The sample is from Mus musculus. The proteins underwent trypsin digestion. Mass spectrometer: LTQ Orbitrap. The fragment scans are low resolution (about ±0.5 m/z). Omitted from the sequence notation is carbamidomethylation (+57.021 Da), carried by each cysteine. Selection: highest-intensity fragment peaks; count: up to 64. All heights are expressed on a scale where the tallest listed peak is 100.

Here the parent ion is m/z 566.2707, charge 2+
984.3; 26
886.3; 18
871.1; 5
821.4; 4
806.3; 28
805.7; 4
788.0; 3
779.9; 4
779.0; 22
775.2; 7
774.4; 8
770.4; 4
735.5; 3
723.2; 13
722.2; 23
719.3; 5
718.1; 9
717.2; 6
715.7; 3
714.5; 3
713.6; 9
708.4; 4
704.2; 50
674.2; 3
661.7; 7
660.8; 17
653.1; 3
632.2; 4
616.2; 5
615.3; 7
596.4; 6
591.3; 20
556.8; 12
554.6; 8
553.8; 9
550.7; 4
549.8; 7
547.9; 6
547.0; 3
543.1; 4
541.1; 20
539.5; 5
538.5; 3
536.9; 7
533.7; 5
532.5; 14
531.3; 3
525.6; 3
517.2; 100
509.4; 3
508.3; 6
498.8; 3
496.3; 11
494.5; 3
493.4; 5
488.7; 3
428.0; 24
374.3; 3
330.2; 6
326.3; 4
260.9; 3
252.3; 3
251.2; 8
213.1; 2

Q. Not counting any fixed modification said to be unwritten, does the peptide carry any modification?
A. Yes. Modification entry: phosphorylation on S7.

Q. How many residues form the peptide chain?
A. Its length is 9 residues.

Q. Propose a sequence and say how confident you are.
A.
* VLLSQYS[Phospho]LE, near certain

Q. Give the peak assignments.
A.
* 213.1 = b2
* 428.0 = y3
* 517.2 = precursor-H3PO4++
* 541.1 = b5
* 704.2 = b6
* 806.3 = y6
* 821.4 = y7-H3PO4
* 886.3 = b8-H3PO4
* 984.3 = b8

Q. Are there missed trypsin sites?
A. Missed cleavages: none.

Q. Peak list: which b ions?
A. b2, b5, b6 and b8.

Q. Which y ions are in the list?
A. y3 and y6.